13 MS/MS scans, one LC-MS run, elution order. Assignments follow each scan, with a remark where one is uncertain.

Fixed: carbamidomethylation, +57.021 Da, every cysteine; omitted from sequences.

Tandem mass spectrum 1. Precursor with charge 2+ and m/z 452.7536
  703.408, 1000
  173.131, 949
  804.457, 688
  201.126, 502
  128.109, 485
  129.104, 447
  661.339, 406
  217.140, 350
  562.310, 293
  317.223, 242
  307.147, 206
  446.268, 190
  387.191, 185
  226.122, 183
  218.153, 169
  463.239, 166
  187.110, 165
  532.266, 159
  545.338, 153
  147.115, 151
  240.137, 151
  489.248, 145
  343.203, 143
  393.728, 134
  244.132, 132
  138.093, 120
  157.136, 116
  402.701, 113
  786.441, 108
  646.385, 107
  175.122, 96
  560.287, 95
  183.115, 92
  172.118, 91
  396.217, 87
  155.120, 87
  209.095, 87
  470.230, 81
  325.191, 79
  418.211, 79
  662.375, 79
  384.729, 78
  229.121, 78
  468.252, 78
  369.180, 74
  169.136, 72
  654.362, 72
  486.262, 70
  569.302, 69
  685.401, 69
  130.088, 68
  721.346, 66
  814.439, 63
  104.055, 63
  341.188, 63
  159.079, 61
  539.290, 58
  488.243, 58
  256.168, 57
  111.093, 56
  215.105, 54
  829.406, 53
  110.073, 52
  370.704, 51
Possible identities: unidentified

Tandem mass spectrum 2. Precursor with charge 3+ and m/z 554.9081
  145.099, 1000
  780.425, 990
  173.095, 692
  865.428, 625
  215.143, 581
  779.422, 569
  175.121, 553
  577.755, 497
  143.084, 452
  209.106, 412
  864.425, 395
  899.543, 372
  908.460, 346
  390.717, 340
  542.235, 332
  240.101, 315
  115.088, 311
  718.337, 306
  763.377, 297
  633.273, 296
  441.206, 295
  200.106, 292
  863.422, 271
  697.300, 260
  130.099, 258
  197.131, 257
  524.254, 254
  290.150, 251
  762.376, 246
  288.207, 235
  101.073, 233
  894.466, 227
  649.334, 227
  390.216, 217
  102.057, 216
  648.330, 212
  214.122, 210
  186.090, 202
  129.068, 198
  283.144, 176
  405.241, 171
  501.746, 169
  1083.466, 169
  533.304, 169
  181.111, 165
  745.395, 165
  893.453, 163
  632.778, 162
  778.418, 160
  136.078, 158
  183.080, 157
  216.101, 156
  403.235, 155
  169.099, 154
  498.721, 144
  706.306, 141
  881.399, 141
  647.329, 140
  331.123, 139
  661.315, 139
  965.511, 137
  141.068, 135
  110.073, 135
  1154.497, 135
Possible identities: unassigned

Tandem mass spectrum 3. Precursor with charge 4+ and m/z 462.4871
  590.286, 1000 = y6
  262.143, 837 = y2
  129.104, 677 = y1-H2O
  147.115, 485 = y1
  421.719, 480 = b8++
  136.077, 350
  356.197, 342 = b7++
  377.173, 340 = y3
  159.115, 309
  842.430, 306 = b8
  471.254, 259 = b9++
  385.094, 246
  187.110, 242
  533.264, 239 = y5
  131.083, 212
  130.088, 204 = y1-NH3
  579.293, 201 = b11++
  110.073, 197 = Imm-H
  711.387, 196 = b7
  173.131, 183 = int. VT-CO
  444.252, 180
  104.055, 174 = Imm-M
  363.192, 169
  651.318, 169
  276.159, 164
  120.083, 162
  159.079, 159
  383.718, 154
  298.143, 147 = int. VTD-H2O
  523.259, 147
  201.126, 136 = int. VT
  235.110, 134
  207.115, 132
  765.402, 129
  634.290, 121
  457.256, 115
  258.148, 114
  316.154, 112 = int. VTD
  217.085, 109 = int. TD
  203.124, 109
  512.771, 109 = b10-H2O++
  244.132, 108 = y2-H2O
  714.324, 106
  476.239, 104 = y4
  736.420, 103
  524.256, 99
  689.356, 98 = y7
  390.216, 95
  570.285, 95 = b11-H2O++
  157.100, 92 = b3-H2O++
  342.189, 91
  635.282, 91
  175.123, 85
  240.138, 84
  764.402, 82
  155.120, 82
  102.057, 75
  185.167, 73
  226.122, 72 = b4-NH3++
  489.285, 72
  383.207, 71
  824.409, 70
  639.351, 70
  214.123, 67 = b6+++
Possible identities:
1. KTTHTAAMVTDVGGVDDK at M+1, fairly confident
Monoisotopic mass: 1844.8938 Da

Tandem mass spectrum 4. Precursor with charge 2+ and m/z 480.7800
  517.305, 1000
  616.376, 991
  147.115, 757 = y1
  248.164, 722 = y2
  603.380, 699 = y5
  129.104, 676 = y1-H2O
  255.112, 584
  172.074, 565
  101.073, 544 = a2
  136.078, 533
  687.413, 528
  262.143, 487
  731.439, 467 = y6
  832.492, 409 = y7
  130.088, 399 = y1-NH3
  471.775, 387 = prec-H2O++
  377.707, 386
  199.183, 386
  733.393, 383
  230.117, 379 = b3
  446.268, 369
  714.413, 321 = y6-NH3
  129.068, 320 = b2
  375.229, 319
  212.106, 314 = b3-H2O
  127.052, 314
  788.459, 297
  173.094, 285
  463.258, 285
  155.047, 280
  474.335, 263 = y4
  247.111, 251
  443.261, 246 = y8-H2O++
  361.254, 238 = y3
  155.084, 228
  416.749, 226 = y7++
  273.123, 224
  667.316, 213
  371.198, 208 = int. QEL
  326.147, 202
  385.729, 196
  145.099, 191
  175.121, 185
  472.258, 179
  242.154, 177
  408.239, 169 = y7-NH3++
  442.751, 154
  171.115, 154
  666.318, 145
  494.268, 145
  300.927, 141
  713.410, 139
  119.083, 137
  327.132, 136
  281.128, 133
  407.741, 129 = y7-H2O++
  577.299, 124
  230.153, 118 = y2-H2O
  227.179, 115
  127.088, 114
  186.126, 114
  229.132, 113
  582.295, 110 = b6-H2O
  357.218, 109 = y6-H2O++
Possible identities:
1. GATQELITK, fairly confident
Monoisotopic mass: 959.5288 Da
Protein match: ABC transporter ATP-binding protein (RAK27_10870, A0AAW9K096)
Location: 223-231
Probably co-isolated: GNTAVAAIDK (2+), giving 172.074 is b2 | 262.143 is y2 | 273.123 is b3 | 375.229 is y3 | 446.268 is y4 | 517.305 is y5 | 616.376 is y6 | 687.413 is y7 | 788.459 is y8

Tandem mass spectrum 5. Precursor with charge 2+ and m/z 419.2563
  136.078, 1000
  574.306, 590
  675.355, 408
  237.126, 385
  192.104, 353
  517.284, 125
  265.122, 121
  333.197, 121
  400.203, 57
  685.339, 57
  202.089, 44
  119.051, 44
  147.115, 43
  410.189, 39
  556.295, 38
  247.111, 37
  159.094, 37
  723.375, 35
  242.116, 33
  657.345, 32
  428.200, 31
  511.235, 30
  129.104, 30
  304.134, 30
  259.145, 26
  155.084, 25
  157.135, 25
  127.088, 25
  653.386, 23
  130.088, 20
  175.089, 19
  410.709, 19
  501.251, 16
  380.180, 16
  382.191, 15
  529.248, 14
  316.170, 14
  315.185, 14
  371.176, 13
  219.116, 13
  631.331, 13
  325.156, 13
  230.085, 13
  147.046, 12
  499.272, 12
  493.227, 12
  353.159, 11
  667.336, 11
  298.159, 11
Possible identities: no reliable match

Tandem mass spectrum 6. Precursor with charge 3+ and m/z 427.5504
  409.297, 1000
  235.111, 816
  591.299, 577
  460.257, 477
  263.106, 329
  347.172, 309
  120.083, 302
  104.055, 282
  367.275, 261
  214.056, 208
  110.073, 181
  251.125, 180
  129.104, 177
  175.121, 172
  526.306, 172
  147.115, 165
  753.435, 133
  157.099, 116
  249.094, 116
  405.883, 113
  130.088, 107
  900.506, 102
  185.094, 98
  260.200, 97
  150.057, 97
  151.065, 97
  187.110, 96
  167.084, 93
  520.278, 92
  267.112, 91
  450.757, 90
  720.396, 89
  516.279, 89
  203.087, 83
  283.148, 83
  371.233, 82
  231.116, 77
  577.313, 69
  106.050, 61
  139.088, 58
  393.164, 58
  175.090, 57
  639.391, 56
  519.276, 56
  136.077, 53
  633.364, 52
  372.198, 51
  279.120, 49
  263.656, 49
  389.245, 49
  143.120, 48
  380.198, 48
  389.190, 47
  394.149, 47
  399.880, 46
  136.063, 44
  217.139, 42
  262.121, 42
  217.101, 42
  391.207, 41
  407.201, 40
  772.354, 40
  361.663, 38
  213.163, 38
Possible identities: unassigned

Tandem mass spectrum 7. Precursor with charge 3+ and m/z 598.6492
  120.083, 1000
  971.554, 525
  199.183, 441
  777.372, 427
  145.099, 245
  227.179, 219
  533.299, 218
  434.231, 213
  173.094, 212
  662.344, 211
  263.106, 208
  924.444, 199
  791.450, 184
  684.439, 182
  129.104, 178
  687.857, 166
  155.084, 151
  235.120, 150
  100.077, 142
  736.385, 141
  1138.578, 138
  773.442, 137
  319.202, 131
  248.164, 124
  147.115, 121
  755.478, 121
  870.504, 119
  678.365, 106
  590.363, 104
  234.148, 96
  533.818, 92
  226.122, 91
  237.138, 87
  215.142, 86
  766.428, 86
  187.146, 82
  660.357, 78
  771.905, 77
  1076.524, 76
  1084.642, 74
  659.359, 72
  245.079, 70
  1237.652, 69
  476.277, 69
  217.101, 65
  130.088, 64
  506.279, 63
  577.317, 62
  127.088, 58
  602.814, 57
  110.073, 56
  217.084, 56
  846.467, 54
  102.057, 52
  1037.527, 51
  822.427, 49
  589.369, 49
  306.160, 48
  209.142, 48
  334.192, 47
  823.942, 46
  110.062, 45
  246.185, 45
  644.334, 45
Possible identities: no reliable match

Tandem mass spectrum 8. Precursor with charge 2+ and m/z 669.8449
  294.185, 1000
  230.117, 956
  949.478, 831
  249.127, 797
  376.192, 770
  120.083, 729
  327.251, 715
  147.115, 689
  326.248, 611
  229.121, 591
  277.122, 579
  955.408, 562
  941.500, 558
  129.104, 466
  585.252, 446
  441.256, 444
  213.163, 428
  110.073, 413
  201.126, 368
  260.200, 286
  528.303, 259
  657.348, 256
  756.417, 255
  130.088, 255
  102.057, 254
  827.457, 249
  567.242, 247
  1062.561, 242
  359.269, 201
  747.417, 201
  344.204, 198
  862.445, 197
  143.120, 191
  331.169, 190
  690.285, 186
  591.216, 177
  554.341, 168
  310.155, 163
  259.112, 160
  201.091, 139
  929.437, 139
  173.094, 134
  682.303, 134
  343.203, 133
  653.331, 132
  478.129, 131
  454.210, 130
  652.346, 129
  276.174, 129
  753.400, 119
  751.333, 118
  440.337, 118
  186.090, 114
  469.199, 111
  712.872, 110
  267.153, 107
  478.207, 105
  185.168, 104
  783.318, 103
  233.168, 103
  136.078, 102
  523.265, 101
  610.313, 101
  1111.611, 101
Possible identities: no confident match

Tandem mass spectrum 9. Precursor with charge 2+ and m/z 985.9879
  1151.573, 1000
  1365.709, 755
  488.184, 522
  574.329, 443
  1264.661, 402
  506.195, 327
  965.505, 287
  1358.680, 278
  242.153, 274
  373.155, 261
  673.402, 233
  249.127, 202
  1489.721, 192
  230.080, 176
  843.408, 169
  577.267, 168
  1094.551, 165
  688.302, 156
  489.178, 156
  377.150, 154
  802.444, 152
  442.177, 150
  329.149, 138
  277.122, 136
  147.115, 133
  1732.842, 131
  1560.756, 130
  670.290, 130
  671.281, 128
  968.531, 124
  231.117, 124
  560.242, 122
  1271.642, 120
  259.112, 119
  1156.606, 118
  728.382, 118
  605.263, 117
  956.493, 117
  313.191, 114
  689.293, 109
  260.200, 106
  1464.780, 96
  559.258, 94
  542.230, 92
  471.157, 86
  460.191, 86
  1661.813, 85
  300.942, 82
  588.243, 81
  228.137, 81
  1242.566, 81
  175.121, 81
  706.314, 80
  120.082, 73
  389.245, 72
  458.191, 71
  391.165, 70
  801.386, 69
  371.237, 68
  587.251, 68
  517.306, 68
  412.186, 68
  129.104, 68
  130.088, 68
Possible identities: unassigned

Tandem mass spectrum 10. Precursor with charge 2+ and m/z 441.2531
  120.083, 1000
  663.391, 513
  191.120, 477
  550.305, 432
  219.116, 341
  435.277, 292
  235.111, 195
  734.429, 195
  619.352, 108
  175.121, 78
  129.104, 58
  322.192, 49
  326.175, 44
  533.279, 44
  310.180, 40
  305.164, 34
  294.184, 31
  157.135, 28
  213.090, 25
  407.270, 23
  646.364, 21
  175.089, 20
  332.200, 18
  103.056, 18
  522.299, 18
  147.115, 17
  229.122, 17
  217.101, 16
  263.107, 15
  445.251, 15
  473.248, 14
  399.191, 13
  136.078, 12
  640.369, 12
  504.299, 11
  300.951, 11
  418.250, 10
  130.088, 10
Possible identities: no peptide assigned

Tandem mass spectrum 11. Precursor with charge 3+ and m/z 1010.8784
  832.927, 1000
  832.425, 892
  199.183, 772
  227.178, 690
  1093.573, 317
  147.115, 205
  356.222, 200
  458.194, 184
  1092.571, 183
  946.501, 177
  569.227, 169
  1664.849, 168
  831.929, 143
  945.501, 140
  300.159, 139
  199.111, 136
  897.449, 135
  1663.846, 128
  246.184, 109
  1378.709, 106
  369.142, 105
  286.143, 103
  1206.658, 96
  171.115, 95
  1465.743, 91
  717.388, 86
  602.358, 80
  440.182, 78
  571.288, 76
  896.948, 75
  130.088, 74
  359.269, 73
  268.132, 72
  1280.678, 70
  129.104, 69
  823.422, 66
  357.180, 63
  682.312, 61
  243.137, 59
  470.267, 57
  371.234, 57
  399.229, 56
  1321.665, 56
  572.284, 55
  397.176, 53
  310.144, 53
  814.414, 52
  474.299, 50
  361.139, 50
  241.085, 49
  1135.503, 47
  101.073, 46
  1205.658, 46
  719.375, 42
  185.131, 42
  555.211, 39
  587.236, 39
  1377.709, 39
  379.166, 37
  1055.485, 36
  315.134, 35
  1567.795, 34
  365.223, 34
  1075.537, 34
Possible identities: unidentified

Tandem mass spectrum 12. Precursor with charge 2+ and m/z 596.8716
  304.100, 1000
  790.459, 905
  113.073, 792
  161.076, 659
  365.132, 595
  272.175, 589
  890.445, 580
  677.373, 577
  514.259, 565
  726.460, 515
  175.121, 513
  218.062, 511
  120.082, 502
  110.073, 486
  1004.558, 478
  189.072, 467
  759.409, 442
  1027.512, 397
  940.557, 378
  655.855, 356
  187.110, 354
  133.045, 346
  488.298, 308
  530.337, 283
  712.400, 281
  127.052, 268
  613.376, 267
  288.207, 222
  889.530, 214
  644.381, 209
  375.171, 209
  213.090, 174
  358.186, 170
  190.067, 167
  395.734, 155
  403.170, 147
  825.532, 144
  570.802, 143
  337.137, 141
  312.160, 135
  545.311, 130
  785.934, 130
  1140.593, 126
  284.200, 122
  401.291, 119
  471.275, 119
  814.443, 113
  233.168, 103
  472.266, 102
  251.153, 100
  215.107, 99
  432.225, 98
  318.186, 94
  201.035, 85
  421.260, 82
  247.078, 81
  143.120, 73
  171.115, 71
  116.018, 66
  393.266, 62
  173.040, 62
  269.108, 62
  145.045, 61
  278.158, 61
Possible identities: no reliable match

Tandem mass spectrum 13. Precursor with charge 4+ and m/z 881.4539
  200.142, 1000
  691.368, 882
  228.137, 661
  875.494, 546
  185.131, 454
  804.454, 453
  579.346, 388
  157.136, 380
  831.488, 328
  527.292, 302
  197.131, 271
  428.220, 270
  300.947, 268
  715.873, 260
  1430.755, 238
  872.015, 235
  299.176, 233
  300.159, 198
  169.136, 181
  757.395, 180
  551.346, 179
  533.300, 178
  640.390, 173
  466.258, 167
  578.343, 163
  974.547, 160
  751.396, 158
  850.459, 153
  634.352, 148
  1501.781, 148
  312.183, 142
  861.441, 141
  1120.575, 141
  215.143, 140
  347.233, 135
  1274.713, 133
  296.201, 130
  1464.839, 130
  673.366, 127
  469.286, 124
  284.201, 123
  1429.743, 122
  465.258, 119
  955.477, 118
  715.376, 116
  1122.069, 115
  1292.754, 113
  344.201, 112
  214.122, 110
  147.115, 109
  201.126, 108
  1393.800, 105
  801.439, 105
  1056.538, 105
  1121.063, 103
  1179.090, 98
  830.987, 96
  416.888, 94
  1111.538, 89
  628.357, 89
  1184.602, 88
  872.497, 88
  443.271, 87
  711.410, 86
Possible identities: unidentified

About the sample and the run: Sample conditions: material: bacterial cells; medium: meat simulation medium; time: exponential growth phase. The peptides come from proteins digested with trypsin. Acquisition: HCD on Q Exactive HF-X.